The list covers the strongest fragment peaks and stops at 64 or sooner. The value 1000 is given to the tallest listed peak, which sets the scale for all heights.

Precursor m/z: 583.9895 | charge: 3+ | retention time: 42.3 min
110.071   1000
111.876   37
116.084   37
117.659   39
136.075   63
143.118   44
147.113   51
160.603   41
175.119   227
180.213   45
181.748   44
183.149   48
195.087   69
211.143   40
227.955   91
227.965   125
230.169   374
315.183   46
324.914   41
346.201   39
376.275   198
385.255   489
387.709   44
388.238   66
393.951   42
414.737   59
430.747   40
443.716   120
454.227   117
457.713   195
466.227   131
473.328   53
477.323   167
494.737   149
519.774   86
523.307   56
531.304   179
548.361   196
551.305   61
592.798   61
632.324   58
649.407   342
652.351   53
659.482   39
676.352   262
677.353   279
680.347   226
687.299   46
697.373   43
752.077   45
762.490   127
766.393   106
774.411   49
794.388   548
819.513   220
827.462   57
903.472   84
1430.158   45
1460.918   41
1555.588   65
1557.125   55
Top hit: (tmt)-GTYENHGLTATK(tmt) (prob. 99%)
Modified residues: a TMT 6/10/11-plex tag on the N-terminus and a TMT 6/10/11-plex tag on K12
Mass error: +0.2 ppm
Bonds covered: 10 of 11
Taxon: Drosophila melanogaster
Order not shown by the fragments: G1-T2
What each peak is: 376.275: y1, 477.323: y2, 548.361: y3, 649.407: y4, 762.490: y5, 819.513: y6, 388.238: b2, 551.305: b3, 680.347: b4, 794.388: b5, 466.227: b6++, 494.737: b7++, 457.713: b6-NH3++, 592.798: b9-H2O++, 523.307: a3, 652.351: a4, 766.393: a5, 195.087: HG internal, 110.071: immonium H, 136.075: immonium Y, 230.169: cleaved tag

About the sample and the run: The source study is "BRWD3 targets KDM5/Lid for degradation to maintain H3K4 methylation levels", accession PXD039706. The specimen is from Drosophila melanogaster. Enzyme used for proteolysis: trypsin. Setup: Orbitrap Fusion, HCD.